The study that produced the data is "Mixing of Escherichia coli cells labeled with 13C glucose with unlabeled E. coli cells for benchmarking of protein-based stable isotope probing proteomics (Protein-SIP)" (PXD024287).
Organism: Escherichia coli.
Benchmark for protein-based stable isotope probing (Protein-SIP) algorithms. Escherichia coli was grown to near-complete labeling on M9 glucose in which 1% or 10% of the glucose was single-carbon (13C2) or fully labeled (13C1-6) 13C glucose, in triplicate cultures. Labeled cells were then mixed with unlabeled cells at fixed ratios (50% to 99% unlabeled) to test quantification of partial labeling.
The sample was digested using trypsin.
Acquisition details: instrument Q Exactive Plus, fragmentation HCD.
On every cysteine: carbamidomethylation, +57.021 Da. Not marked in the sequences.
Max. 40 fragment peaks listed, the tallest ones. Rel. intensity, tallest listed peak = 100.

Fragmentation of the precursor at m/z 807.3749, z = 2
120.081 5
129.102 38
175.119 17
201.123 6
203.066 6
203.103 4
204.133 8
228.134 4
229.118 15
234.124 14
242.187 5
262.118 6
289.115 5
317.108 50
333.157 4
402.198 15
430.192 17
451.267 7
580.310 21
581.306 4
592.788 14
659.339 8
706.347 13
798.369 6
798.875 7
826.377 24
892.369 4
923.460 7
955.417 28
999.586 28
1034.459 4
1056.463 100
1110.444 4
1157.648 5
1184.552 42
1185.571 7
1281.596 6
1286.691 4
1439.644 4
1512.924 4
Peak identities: y1 (175.12), y3 (451.27), y4 (580.31), y6 (826.38), y7 (955.42), y8 (1056.46), y9 (1184.55), y9(2+) (592.79), y11(2+) (706.35), b2 (203.07), b3 (317.11), b4 (430.19), b6 (659.34), b9 (1034.46), b12 (1439.64), a3 (289.12), a4 (402.20), p-H2O(2+) (798.37), p-NH3(2+) (798.88), int. NL (228.13), int. LK (242.19)
Peptide candidates:
- SDNLKTEMDEYIR	confident
Elemental formula: C67H108N18O26S
Theoretical neutral mass: 1612.7403 Da
Mass error: -3.1 ppm
Backbone bonds with an ion: 9 of 12
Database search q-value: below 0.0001
Observed mass: 1612.735 Da
Stretches of unproven order: S1-D2, M8-D9, Y11-I12